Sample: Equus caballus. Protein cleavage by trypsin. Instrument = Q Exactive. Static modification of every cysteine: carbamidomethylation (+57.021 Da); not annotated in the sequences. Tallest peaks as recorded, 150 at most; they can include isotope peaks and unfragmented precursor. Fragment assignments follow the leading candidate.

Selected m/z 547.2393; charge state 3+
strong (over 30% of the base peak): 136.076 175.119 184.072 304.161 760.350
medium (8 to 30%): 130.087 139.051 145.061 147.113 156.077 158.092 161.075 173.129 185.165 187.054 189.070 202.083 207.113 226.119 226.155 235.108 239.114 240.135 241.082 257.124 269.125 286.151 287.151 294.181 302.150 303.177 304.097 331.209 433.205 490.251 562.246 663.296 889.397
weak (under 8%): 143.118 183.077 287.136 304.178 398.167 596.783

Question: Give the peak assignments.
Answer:
- 175.12: y1
- 304.16: y2
- 184.07: b3-H2O
- 760.35: y6
- 145.06: b2
- 889.40: y7
- 158.09: y1-NH3
- 161.08: int(GM-CO)
- 663.30: y5
- 433.21: y3
- 202.08: b3
- 562.25: y4
- 189.07: int(GM)
- 304.10: int(GMD)
- 286.15: y2-H2O
- 596.78: y9++
- 304.18: int(FR)
- 287.14: y2-NH3

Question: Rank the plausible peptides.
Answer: GSGMDFREPTEEER
Probability: 0.99

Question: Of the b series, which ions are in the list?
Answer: b2 and b3.

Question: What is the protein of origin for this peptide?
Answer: Eukaryotic translation initiation factor 4H (EIF4H, A0A9L0RKW5), residues 252 to 265.

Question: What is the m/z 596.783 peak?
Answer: What appears at m/z 596.783 is y9++, namely the last 9 residues (FREPTEEER), charge 2+.

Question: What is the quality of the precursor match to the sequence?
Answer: Since the calculated m/z is 547.2387, the error works out to +1.0 ppm.